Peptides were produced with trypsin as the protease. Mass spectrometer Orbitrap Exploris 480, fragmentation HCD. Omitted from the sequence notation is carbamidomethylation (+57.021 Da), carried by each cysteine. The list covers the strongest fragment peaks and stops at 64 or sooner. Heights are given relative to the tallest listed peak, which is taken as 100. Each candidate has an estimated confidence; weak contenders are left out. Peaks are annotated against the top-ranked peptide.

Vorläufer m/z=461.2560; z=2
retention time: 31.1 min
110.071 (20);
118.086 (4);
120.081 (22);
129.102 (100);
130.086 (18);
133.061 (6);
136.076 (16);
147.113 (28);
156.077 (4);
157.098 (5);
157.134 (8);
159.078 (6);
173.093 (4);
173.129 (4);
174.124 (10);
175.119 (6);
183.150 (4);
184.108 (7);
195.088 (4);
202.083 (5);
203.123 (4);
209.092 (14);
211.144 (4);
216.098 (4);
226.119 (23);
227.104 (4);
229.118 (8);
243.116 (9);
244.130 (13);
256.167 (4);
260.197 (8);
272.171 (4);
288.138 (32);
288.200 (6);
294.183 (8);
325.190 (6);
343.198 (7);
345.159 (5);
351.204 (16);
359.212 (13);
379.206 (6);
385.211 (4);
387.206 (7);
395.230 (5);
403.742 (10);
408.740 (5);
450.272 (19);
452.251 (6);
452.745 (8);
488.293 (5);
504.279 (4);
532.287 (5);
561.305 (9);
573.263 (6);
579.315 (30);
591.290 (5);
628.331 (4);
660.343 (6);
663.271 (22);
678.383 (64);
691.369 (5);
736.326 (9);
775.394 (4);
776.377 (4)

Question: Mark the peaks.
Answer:
120.081: imm(F)
129.102: y1-H2O
130.086: y1-NH3
147.113: y1
226.119: b2-H2O
227.104: b2-NH3
244.130: b2
294.183: y2
325.190: b3-H2O
343.198: b3
351.204: y3
385.211: internal VVEG
452.251: p-H2O++
452.745: p-NH3++
561.305: y5-H2O
579.315: y5
628.331: b6
678.383: y6
775.394: b7
776.377: y7-NH3

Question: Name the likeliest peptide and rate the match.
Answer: KDVVEGFK (0.85); alternatively DKVVEGFK (0.10)
The order of two neighbouring residues is in doubt.